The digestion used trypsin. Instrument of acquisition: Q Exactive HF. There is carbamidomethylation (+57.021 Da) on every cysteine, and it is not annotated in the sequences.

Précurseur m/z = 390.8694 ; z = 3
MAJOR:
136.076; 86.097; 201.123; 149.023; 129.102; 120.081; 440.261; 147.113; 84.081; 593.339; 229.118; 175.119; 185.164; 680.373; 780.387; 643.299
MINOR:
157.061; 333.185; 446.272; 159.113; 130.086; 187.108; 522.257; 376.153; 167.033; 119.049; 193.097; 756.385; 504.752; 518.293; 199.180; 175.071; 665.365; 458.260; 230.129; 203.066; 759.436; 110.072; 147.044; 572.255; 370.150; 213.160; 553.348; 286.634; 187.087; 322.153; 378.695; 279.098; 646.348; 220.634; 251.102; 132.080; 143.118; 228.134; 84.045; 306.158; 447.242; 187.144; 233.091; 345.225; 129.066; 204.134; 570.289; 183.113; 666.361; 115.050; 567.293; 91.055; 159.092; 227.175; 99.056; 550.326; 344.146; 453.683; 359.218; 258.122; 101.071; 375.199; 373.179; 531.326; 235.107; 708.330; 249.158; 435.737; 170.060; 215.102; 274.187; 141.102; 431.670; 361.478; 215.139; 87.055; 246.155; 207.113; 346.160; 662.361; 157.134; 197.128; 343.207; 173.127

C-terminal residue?
R = arginine.

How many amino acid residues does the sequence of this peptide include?
It contains 10 residues.

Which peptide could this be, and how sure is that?
* SDVLLAHEMR [high]

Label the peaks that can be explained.
175.12 (y1), 306.16 (y2), 572.26 (y4), 286.63 (y4++), 643.30 (y5), 322.15 (y5++), 756.39 (y6), 378.70 (y6++), 203.07 (b2), 175.07 (a2), 84.05 (imm. E-H2O), 86.10 (imm. L/I), 110.07 (imm. H)
Likely also present: VSFTVAR, 2+, precursor 390.22. Ions: 187.11 (b2), 246.16 (y2), 345.23 (y3), 446.27 (y4), 593.34 (y5), 680.37 (y6)